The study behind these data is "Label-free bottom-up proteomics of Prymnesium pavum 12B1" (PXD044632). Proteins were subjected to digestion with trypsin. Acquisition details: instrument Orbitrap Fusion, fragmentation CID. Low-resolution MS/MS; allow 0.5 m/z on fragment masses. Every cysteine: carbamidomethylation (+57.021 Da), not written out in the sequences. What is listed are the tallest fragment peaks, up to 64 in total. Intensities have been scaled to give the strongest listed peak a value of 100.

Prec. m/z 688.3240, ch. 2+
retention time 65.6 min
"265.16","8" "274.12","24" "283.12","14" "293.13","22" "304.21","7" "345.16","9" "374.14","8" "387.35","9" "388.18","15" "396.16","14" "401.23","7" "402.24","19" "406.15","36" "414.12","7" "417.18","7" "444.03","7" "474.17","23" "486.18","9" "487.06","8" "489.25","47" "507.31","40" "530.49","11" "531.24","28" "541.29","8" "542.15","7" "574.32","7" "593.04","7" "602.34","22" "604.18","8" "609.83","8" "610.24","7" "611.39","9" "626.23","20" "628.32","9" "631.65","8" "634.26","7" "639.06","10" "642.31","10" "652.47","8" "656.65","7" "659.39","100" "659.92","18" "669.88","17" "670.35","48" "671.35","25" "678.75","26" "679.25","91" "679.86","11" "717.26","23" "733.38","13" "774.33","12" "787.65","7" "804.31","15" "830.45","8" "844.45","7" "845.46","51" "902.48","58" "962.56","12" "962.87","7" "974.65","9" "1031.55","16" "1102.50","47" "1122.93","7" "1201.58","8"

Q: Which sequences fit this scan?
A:
#1 LCAEGWGAEVQR [very high, 99%]

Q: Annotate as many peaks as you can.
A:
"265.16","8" [unassigned] "274.12","24" [b2] "283.12","14" [unassigned] "293.13","22" [unassigned] "304.21","7" [unassigned] "345.16","9" [b3] "374.14","8" [unassigned] "387.35","9" [unassigned] "388.18","15" [unassigned] "396.16","14" [unassigned] "401.23","7" [unassigned] "402.24","19" [y3] "406.15","36" [unassigned] "414.12","7" [unassigned] "417.18","7" [unassigned] "444.03","7" [unassigned] "474.17","23" [b4] "486.18","9" [unassigned] "487.06","8" [unassigned] "489.25","47" [unassigned] "507.31","40" [y9-H2O++] "530.49","11" [unassigned] "531.24","28" [b5 or y4] "541.29","8" [unassigned] "542.15","7" [unassigned] "574.32","7" [unassigned] "593.04","7" [unassigned] "602.34","22" [y5] "604.18","8" [unassigned] "609.83","8" [unassigned] "610.24","7" [unassigned] "611.39","9" [unassigned] "626.23","20" [unassigned] "628.32","9" [unassigned] "631.65","8" [unassigned] "634.26","7" [unassigned] "639.06","10" [unassigned] "642.31","10" [y6-NH3] "652.47","8" [unassigned] "656.65","7" [unassigned] "659.39","100" [y6] "659.92","18" [unassigned] "669.88","17" [unassigned] "670.35","48" [unassigned] "671.35","25" [unassigned] "678.75","26" [unassigned] "679.25","91" [p-H2O++] "679.86","11" [unassigned] "717.26","23" [b6] "733.38","13" [unassigned] "774.33","12" [b7] "787.65","7" [unassigned] "804.31","15" [unassigned] "830.45","8" [unassigned] "844.45","7" [unassigned] "845.46","51" [y7] "902.48","58" [y8] "962.56","12" [unassigned] "962.87","7" [unassigned] "974.65","9" [unassigned] "1031.55","16" [y9] "1102.50","47" [y10] "1122.93","7" [unassigned] "1201.58","8" [b11]

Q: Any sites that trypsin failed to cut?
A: None were missed.

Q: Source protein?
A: SRCR domain-containing protein (AB1Y20_018474, A0AB34JRQ2), residues 212 to 223.

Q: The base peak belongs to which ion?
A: The peak at m/z 659.39 is assigned to y6, which represents the last 6 residues (GAEVQR), charge 1+.